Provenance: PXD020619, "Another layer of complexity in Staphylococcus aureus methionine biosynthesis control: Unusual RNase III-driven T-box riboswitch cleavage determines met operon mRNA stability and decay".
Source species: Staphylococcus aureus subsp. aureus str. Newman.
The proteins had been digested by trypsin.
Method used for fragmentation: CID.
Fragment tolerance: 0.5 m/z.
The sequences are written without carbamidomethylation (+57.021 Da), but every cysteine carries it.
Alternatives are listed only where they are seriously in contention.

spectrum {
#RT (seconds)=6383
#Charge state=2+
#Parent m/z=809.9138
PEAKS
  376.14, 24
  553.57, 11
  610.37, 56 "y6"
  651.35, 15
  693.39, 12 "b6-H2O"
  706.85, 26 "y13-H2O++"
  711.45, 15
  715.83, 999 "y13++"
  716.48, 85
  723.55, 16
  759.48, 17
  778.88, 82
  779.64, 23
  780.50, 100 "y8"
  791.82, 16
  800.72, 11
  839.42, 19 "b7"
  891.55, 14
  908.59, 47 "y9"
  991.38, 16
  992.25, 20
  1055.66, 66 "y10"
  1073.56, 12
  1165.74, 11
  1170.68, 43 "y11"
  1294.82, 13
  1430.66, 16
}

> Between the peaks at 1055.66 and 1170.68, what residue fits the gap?
The step is 115.02; aspartate (D) has residue mass 115.03 and matches it.

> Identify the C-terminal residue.
Lysine, i.e. K.

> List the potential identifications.
1. TSPYDFQGLGVEGLK[Label:13C(6)15N(2)] (secure, 99%)

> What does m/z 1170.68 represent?
The signal at m/z 1170.68 is annotated y11: the last 11 residues (DFQGLGVEGLK), charge 1+.

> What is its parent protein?
DAHP synthetase-chorismate mutase (NWMN_1630, A0A0H3K927), residues 158 to 172.

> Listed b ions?
b7.